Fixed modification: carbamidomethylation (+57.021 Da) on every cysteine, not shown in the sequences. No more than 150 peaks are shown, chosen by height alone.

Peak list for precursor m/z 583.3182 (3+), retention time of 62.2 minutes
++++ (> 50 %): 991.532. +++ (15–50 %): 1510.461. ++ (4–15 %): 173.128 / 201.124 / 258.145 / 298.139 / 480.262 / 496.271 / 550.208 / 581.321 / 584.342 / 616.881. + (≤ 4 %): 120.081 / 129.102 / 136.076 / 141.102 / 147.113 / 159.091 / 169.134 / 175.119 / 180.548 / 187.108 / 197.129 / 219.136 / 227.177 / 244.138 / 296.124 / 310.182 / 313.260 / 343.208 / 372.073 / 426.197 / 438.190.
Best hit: SLGALSDLPAELTHPAR, 90%
Modifications: none
Elemental formula: C76H126N22O25
Monoisotopic mass: 1746.9264 Da
Precursor mass error: +3.6 ppm
Backbone bonds with an ion: 6 of 16
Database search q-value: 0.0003
Neutral mass: 1746.933 Da
Residues the ladder does not order: S1-L2, A4-L8, P9-L12, T13-H14, P15-A16
Fragment annotation: a2 (173.13), y1 (175.12), b2 (201.12), b3 (258.15), int. PAE (298.14), y3 (343.21), y9^2+ (496.27), y5 (581.32), y9 (991.53)

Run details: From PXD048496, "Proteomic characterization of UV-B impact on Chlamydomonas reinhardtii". Derived from Chlamydomonas reinhardtii. The sample: material: cells, membrane-enriched pellet; treatment: UV-B; time: 16 h; medium: High Salt Medium. Digested with trypsin. The mass spectrometer used for acquisition was Q Exactive HF.